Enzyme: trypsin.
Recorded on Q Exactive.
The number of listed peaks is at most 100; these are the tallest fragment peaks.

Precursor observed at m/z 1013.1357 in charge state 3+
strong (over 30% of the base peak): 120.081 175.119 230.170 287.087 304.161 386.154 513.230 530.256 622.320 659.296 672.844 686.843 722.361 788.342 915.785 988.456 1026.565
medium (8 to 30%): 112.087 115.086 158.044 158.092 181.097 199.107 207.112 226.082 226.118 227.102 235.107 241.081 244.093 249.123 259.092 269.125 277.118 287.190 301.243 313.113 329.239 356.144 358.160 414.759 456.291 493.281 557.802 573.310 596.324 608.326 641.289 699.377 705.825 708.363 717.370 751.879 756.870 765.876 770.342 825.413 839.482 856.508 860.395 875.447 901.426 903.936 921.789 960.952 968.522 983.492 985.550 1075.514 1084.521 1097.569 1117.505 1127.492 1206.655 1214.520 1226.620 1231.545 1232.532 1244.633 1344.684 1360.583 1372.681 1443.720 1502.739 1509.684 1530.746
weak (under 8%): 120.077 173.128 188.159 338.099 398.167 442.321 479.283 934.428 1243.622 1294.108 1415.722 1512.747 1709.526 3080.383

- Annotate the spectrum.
  y1 175.12, y2 304.16, y4 530.26, y5 659.30, y6 788.34, y7 901.43, y8 988.46, y9 1117.51, y10 1231.55, y11 1360.58, b1 329.24, b2 442.32, b5 856.51, b6 985.55, b6²⁺ 493.28, b7²⁺ 557.80, b8 1243.62, b8²⁺ 622.32, b9 1372.68, b9²⁺ 686.84, b10 1443.72, b10²⁺ 722.36, b11 1530.75, b11²⁺ 765.88, b13²⁺ 903.94, b14²⁺ 960.95, y1-NH3 158.09, y4-NH3 513.23, y5-H2O 641.29, y10-NH3 1214.52, b5-NH3 839.48, b6-NH3 968.52, b7-NH3 1097.57, b8-NH3 1226.62, b11-H2O 1512.75, b11-H2O²⁺ 756.87, b20-H2O²⁺ 1294.11, a1 301.24, a9 1344.68, a10 1415.72, int(EP-CO) 199.11, int(SF-CO) 207.11, int(EN-H2O) 226.08, int(EP) 227.10, int(SF) 235.11, int(EE-H2O) 241.08, int(EN) 244.09, int(FE-CO) 249.12, int(EE) 259.09, int(FE) 277.12, int(EEP) 356.14, imm(R-NH3) 112.09, imm(F) 120.08, tag ion 230.17, b8 isotope 1244.63

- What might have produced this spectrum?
  [TMT6plex]-VIREEEEEEASFENESIEEPEER
Chance of being right: 99%

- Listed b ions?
  b1, b2, b5, b6, b7, b8, b9, b10, b11, b13 and b14.

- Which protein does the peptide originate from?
  Paraneoplastic antigen Ma2 (PNMA2, Q9UL42), residues 330 to 352.

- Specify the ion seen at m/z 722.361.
  Identity of m/z 722.361: b10²⁺ - the first 10 residues (VIREEEEEEA), charge 2+.

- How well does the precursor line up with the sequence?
  That is an error of -1.1 ppm, since the calculated m/z is 1013.1368.